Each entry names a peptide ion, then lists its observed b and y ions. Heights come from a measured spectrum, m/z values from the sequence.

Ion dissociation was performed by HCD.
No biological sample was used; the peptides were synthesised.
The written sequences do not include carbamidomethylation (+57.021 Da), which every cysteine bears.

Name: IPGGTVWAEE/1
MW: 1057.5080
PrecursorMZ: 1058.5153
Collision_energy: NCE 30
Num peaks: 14
148.060 2 y1
211.144 17 b2
268.166 3 b3
277.103 18 y2
325.187 12 b4
348.140 11 y3
426.235 57 b5
525.303 100 b6
534.219 37 y4
633.288 8 y5
711.382 54 b7
782.420 64 b8
911.462 30 b9
945.431 84 y9

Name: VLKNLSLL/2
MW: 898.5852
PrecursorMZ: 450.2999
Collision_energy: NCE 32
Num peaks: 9
132.102 90 y1
213.160 19 b2
245.186 39 y2
455.298 9 b4
568.382 21 b5
655.414 50 b6
687.440 100 y6
768.498 16 b7
800.524 25 y7

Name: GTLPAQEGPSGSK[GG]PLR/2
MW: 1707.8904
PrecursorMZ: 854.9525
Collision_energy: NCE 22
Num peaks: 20
175.119 2 y1
385.256 5 y3
568.309 2 b6
627.394 2 y4
635.331 2 y11^2+
697.352 6 b7
711.355 1 b14^2+
719.376 100 y13^2+
754.373 3 b8
771.447 2 y6
775.918 15 y14^2+
938.458 1 b10
955.532 8 y8
1012.553 18 y9
1141.596 10 y10
1269.655 4 y11
1324.649 4 b13
1340.692 3 y12
1437.745 8 y13
1534.786 2 b15

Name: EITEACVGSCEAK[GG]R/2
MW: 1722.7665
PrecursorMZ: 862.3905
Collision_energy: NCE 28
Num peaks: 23
175.119 6 y1
243.134 7 b2
344.182 5 b3
417.257 5 y2
473.224 6 b4
488.294 5 y3
544.261 7 b5
590.763 5 y9^2+
617.337 3 y4
626.282 6 y10^2+
690.803 5 y11^2+
704.292 6 b6
741.327 16 y12^2+
777.367 8 y5
797.869 2 y13^2+
803.360 3 b7
864.399 19 y6
921.421 100 y7
1020.489 36 y8
1180.520 51 y9
1251.557 29 y10
1380.599 9 y11
1481.647 9 y12

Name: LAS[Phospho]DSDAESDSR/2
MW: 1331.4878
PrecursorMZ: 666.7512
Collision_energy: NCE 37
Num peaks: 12
175.119 10 y1
185.128 18 b2
262.151 100 y2
352.127 3 b3
377.178 7 y3
464.210 43 y4
593.253 43 y5
664.290 71 y6
779.317 38 y7
866.349 51 y8
981.376 14 y9
1148.374 4 y10

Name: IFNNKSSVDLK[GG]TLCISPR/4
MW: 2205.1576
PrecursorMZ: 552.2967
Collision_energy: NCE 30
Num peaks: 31
175.119 8 y1
261.160 25 b2
272.172 26 y2
316.663 8 y5^2+
359.204 57 y3
373.205 4 y6^2+
423.729 3 y7^2+
472.288 50 y4
489.246 2 b4
503.254 2 b9^2+
544.798 27 y8^2+
573.314 4 y14^3+
601.340 19 y9^2+
611.328 13 y15^3+
632.318 100 y5
649.342 18 y16^3+
658.853 9 y10^2+
698.365 26 y17^3+
704.373 3 b6
708.387 7 y11^2+
731.388 8 b12^2+
745.403 56 y6
751.903 3 y12^2+
791.405 7 b7
795.419 6 y13^2+
846.450 86 y7
859.467 16 y14^2+
890.473 3 b8
916.488 6 y15^2+
1005.500 14 b9
1088.588 10 y8

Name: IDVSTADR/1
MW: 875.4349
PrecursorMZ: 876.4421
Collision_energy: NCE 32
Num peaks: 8
175.119 43 y1
229.118 5 b2
290.146 2 y2
328.187 4 b3
415.219 2 b4
462.231 3 y4
549.263 2 y5
648.331 100 y6

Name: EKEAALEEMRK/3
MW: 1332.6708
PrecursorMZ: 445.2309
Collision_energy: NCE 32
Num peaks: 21
147.113 23 y1
217.631 8 y3^2+
258.145 10 b2
282.152 6 y4^2+
303.214 8 y2
346.673 9 y5^2+
387.187 3 b3
403.215 13 y6^2+
434.254 49 y3
438.734 18 y7^2+
458.225 3 b4
474.253 15 y8^2+
529.262 13 b5
538.774 18 y9^2+
563.297 77 y4
602.821 6 y10^2+
642.346 6 b6
692.340 100 y5
805.424 17 y6
876.461 11 y7
947.498 3 y8

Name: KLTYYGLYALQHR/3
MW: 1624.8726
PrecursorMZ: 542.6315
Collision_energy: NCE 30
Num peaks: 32
156.593 3 y2^2+
175.119 19 y1
220.622 2 y3^2+
242.186 9 b2
277.164 19 y4^2+
312.178 26 y2
312.682 17 y5^2+
335.184 2 b5^2+
343.234 2 b3
363.695 2 b6^2+
394.214 38 y6^2+
440.236 60 y3
450.756 3 y7^2+
479.267 9 y8^2+
501.768 3 b8^2+
506.297 10 b4
553.320 76 y4
560.799 20 y9^2+
624.358 100 y5
642.330 12 y10^2+
669.361 7 b5
692.854 38 y11^2+
726.382 44 b6
749.396 27 y12^2+
787.421 68 y6
839.466 68 b7
900.505 6 y7
957.526 20 y8
1002.529 16 b8
1073.567 12 b9
1120.590 12 y9
1283.653 2 y10

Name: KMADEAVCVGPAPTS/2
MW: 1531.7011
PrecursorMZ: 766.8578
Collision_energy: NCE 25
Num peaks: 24
207.098 3 y2
304.150 100 y3
331.180 1 b3
375.187 3 y4
446.207 2 b4
472.240 9 y5
529.262 24 y6
531.241 3 b10^2+
575.249 3 b5
579.768 3 b11^2+
615.286 3 b12^2+
628.330 4 y7
646.286 5 b6
663.813 2 b13^2+
714.336 4 b14^2+
745.355 18 b7
788.361 11 y8
887.429 2 y9
905.386 7 b8
1004.454 27 b9
1061.475 14 b10
1087.509 1 y11
1158.528 1 b11
1229.565 50 b12

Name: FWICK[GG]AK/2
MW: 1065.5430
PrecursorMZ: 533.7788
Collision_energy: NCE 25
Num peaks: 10
147.113 8 y1
218.150 4 y2
334.155 56 b2
367.205 5 y5^2+
447.239 4 b3
460.245 10 y6^2+
620.318 46 y4
733.403 100 y5
849.408 1 b5
919.482 10 y6

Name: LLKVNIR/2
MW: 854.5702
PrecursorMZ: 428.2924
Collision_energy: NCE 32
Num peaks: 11
175.119 10 y1
227.175 6 b2
288.203 3 y2
315.208 29 y5^2+
355.270 1 b3
371.750 14 y6^2+
402.246 21 y3
454.339 2 b4
501.314 71 y4
629.409 100 y5
742.493 21 y6